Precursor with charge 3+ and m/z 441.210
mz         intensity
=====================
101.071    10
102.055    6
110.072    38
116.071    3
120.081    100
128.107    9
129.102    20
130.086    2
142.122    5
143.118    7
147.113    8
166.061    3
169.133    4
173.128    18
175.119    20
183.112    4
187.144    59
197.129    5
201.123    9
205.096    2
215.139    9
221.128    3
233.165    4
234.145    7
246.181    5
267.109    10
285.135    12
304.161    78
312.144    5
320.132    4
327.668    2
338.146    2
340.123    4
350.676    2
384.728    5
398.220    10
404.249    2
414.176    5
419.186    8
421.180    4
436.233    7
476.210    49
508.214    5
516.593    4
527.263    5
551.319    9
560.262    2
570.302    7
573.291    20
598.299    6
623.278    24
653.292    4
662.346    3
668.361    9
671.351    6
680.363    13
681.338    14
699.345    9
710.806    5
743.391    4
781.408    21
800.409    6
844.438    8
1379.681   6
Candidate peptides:
1. LFHEATFGDER (near certain, 99%)
Calculated mass: 1320.6099 Da
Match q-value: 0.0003
Taxon: Nematostella vectensis
Measured neutral mass: 1320.608 Da
Peaks accounted for:
102.055: imm(E)
110.072: imm(H)
120.081: imm(F)
175.119: y1+
205.096: int(FG)
233.165: a2+
267.109: int(HE)
285.135: int(FH)
304.161: y2+
312.144: y5++
338.146: int(HEA)
398.220: b3+
414.176: int(FHE)
419.186: y3+
476.210: y4+
527.263: b4+
570.302: a5+
598.299: b5+
623.278: y5+
671.351: a6+
681.338: b6-H2O+
699.345: b6+

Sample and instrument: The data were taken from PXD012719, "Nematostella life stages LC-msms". Sample: Nematostella vectensis. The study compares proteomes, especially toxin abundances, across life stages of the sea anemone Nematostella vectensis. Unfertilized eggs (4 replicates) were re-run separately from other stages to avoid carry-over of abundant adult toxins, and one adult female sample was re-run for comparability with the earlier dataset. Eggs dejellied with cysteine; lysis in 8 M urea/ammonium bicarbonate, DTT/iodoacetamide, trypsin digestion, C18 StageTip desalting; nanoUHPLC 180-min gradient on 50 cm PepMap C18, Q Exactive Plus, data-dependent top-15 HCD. Cleaved with trypsin. Note that fragments of known charge are reported as if singly charged.